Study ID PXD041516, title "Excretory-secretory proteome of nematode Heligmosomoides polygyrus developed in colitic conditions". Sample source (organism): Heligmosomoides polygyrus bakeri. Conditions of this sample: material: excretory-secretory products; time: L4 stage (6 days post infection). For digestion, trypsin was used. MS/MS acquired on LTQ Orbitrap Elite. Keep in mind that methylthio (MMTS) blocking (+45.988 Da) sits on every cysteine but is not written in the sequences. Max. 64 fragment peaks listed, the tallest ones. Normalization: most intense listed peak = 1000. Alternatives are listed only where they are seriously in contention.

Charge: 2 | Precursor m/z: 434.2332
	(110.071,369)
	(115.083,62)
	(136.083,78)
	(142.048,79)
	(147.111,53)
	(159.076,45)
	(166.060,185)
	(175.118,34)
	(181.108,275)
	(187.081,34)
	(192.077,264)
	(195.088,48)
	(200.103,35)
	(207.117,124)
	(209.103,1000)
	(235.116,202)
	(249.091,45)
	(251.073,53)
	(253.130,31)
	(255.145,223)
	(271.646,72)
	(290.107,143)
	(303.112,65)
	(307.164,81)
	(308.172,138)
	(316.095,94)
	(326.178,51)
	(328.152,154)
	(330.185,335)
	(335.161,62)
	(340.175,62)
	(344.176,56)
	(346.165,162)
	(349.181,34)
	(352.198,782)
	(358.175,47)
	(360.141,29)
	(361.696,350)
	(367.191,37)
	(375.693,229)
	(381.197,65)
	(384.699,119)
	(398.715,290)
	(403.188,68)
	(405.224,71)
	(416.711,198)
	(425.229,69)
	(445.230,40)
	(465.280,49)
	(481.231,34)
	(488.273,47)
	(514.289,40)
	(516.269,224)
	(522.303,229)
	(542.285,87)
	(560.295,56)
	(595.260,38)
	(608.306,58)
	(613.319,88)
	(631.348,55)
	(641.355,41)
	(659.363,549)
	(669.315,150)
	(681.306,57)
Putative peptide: AHHGLPHV
Posterior probability: 99%
Modifications: none
Elemental formula: C39H58N14O9
Precursor error: +0.8 ppm
Intensity explained: 62%
Source protein: Myoglobin-1 (myb-1, G3C8V8)
Protein positions: 169-176
Organism: Heligmosomoides polygyrus
Marked peaks:
110.071  imm H
181.108  a2
195.088  int HG
209.103  b2
255.145  y2
307.164  b6++
308.172  int HGL
328.152  b3-H2O
330.185  y6++
346.165  b3
352.198  y3
375.693  b7++
398.715  y7++
403.188  b4
405.224  int HGLP
425.229  precursor-H2O++
445.230  int HHGL
465.280  y4
488.273  a5
516.269  b5
522.303  y5
613.319  b6
659.363  y6